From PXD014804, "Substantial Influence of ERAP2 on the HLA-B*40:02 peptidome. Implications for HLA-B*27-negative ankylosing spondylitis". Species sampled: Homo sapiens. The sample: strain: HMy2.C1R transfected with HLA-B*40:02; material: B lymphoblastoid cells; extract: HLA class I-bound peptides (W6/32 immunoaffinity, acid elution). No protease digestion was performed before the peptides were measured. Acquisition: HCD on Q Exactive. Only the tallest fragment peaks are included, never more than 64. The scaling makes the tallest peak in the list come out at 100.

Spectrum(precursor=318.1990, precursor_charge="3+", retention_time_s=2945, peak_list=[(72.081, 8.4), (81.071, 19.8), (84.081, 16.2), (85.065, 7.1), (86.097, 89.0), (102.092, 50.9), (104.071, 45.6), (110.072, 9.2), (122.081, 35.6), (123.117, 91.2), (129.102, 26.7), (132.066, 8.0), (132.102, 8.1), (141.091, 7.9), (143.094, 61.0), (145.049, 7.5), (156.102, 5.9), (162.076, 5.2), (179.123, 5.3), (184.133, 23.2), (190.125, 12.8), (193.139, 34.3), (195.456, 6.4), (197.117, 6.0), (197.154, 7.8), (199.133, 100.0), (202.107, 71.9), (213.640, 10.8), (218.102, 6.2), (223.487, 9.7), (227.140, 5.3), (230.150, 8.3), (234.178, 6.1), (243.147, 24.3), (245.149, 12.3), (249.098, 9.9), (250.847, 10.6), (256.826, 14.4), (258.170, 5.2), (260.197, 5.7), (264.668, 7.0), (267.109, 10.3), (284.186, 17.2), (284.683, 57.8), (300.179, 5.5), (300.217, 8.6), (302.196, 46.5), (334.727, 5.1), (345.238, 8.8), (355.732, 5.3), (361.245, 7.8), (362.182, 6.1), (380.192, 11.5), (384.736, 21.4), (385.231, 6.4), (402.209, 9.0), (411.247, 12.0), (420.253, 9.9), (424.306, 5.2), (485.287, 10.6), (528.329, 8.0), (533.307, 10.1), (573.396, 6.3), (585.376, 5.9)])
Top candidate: LEHLVTKL
Reliability: 55%
Runners-up: IEHSLLKL (prob. 20%); IEHLKSLL (prob. 15%)
Another sequence also explains some of the peaks.
Observed mass: 951.575 Da
Labelled peaks, assuming the first: [(86.10, "imm. L/I"), (84.08, "imm. K-NH3"), (411.25, "b7++"), (380.19, "b3+"), (420.25, "y7++"), (110.07, "imm. H"), (72.08, "imm. V"), (132.10, "y1+"), (361.25, "y3+"), (573.40, "y5+"), (362.18, "b3-H2O+"), (260.20, "y2+"), (355.73, "y6++")]